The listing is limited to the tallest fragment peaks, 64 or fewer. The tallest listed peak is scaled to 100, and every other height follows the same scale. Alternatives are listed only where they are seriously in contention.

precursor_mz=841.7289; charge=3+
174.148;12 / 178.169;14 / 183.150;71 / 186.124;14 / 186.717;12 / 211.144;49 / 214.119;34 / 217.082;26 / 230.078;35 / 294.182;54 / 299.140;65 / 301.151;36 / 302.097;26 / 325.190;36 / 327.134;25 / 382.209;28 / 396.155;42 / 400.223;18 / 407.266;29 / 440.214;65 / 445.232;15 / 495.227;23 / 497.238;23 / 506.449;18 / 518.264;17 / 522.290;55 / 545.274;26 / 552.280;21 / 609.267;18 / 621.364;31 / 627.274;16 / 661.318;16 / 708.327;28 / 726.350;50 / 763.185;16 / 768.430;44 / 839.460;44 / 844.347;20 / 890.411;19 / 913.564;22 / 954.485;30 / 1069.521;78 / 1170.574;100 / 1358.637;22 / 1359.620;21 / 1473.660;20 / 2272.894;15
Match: YYSVNVPLNDGMTDDAFVDLFK
Probability: 0.99
Could also be: none found
Formula: C115H167N25O37S; Mass error: -1.1 ppm; Share of listed intensity explained: 82%; Cleavages seen: 14 of 21; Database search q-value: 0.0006; From protein: Histone deacetylase (PF3D7_0925700, Q7K6A1); Position in protein: 219-240; Precursor neutral mass: 2522.165 Da
Peak assignments:
174.148;12 unknown / 178.169;14 unknown / 183.150;71 int PL-CO / 186.124;14 int VN-CO / 186.717;12 unknown / 211.144;49 int PL / 214.119;34 int VN / 217.082;26 int TD / 230.078;35 int ND / 294.182;54 y(2) / 299.140;65 a(2) / 301.151;36 int SVN / 302.097;26 int DDA / 325.190;36 int PLN / 327.134;25 b(2) / 382.209;28 unknown / 396.155;42 b(3)-H2O / 400.223;18 int SVNV / 407.266;29 y(3) / 440.214;65 int PLND / 445.232;15 unknown / 495.227;23 b(4)-H2O / 497.238;23 int PLNDG / 506.449;18 unknown / 518.264;17 unknown / 522.290;55 y(4) / 545.274;26 unknown / 552.280;21 unknown / 609.267;18 b(5)-H2O / 621.364;31 y(5) / 627.274;16 b(5) / 661.318;16 unknown / 708.327;28 b(6)-H2O / 726.350;50 b(6) / 763.185;16 unknown / 768.430;44 y(6) / 839.460;44 y(7) / 844.347;20 unknown / 890.411;19 y(16)-H2O^2+ / 913.564;22 unknown / 954.485;30 y(8) / 1069.521;78 y(9) / 1170.574;100 y(10) / 1358.637;22 y(12) / 1359.620;21 unknown / 1473.660;20 y(13) / 2272.894;15 unknown

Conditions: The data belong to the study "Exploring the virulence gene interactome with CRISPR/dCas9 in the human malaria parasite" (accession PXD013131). The sample was taken from Plasmodium falciparum 3D7. The sample: strain: 3D7. Digest: trypsin. The peptide ions were fragmented by HCD; the mass spectrometer was Q Exactive HF-X.